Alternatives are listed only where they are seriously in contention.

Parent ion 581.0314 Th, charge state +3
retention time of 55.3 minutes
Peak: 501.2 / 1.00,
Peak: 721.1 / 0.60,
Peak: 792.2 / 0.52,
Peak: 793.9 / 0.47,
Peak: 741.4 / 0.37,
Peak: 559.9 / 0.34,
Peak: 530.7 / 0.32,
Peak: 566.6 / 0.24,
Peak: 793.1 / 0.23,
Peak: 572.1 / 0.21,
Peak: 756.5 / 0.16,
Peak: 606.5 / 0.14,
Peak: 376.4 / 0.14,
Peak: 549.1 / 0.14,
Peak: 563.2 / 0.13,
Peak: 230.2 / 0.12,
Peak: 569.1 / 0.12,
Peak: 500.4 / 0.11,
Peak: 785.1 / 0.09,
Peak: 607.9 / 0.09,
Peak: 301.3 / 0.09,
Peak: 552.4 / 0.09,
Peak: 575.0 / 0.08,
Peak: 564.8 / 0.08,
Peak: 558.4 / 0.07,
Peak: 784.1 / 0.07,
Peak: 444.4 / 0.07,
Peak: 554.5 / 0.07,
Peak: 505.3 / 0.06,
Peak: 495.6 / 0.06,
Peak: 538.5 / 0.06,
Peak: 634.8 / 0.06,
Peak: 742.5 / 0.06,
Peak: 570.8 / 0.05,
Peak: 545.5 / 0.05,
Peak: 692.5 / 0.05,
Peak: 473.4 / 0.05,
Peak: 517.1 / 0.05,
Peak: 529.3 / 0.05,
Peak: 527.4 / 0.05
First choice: (+229.16)-APEVDIK(+229.16)GPK(+229.16) (confident)
Chemical formula: C71[13C]12H140N15[15N]3O21
Theoretical neutral mass: 1740.0754 Da
Precursor error: -1.7 ppm
Matched intensity: 45%
Bonds covered: 8 of 9
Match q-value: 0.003
From protein: Neuroblast differentiation-associated protein AHNAK (AHNAK, Q09666)
Residues: 4032-4041
Protein's organism: Homo sapiens
Neutral mass: 1740.072 Da
Ions assigned: b1+ = 301.3; y1+ = 376.4; y4++ = 444.4; y2+ = 473.4; y5++ = 501.2; b3+ = 527.4; y3+ = 530.7; y6++ = 558.4; b7++ = 606.5; y7++ = 607.9; y9++ = 721.1; b5+ = 741.4; b5+ M+1 = 742.5

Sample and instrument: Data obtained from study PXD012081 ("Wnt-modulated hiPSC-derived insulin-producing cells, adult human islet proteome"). Species: Homo sapiens. The sample: run type: fraction series; material: hiPSC-derived pancreatic endocrine cells and adult pancreatic islets (mixed in TMT pool); extract: basic pH reversed-phase peptide fraction. Digestion protease: trypsin. These are CID spectra acquired on Orbitrap Fusion. MS2 resolution: low (0.5 m/z tolerance).